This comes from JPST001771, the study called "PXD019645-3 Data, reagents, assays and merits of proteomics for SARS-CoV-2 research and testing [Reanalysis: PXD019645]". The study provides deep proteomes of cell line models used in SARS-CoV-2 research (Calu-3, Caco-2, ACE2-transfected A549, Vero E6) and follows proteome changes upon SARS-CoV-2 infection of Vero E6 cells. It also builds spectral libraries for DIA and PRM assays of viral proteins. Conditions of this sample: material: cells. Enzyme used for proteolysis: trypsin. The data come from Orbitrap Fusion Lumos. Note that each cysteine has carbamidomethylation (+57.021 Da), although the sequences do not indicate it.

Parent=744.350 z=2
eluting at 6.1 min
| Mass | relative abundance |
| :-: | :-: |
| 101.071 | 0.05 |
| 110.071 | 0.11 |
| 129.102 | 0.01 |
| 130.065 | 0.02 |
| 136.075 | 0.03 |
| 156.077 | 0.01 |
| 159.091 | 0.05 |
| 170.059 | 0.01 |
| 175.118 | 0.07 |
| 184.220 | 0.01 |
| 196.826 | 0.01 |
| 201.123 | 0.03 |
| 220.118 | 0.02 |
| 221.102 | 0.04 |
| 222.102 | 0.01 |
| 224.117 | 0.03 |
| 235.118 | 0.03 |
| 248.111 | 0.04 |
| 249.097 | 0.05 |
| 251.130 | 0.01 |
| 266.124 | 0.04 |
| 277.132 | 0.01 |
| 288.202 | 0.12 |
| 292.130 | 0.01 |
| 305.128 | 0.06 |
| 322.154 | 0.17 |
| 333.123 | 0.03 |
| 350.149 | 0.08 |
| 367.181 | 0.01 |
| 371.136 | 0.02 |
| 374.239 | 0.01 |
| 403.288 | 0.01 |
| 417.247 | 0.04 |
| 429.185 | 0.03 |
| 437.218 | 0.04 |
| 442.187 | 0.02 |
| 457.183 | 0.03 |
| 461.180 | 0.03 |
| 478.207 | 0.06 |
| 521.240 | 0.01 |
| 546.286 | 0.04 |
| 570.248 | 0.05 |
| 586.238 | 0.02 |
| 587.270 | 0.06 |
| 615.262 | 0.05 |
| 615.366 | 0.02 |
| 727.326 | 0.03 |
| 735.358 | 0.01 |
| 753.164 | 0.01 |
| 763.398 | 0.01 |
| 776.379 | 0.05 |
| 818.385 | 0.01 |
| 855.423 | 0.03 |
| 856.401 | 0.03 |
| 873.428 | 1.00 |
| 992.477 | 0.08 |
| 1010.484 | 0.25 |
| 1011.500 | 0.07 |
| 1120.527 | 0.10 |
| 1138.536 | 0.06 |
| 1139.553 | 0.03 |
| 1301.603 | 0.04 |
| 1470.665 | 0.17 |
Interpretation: WYQHPTEEELR (0.99)
Elemental formula: C67H94N18O21 | Observed mass: 1486.685 Da | Order not shown by the fragments: T6-E7
Assignments: Q immonium = 101.071, H immonium = 110.071, Y immonium = 136.075, W immonium = 159.091, y1 = 175.118, internal HP = 235.118, internal QH = 266.124, y2 = 288.202, internal YQ = 292.130, a2 = 322.154, b2 = 350.149, y3 = 417.247, internal YQH = 429.185, y7++ = 437.218, b3-NH3 = 461.180, b3 = 478.207, y4 = 546.286, a4 = 587.270, b4 = 615.262, y6 = 776.379, y7-H2O = 855.423, y7-NH3 = 856.401, y7 = 873.428, y8-H2O = 992.477, y8 = 1010.484, y9-H2O = 1120.527, y9 = 1138.536, y10 = 1301.603